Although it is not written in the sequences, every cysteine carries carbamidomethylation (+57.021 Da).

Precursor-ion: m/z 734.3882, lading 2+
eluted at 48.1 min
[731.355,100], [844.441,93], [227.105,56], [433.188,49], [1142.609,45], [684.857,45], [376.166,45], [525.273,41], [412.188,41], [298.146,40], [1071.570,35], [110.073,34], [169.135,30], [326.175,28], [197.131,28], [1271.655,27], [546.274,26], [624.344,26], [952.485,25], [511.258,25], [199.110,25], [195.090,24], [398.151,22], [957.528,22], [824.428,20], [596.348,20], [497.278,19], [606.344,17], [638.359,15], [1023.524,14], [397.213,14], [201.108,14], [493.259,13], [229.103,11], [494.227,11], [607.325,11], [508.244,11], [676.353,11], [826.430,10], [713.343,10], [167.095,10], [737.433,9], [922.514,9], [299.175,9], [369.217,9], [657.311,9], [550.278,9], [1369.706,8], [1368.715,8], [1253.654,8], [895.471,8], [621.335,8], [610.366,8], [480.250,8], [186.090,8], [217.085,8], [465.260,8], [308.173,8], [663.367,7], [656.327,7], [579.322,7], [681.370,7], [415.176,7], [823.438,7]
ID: VPEANILGQIGHGY (prob. 0.99)
Modifications: none
Chemical formula: C66H102N18O20
Monoisotopic mass: 1466.7518 Da
Matched intensity: 77%
Backbone bonds with an ion: 10 of 13
From protein: Short/branched chain specific acyl-CoA dehydrogenase, mitochondrial (ACADSB, P45954)
Taxon: Homo sapiens
Peak identities: 110.073 = imm H, 167.095 = internal-GH-CO, 169.135 = a2, 186.090 = internal-AN, 195.090 = internal-GH, 197.131 = b2, 199.110 = internal-PE-CO, 227.105 = internal-PE, 298.146 = internal-PEA, 299.175 = internal-ANI, 308.173 = internal-IGH, 326.175 = b3, 369.217 = a4, 376.166 = y3, 397.213 = b4, 412.188 = internal-PEAN, 415.176 = y4-H2O, 433.188 = y4, 494.227 = b5-NH3, 511.258 = b5, 525.273 = internal-PEANI, 546.274 = y5, 596.348 = a6, 624.344 = b6, 638.359 = internal-PEANIL, 657.311 = y6-NH3, 684.857 = y13 2+, 731.355 = y7, 737.433 = b7, 844.441 = y8, 922.514 = b9, 957.528 = y9, 1071.570 = y10, 1142.609 = y11, 1271.655 = y12, 1368.715 = y13, 1369.706 = y13 iso1

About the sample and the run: This one is from Homo sapiens. Fragmented by HCD.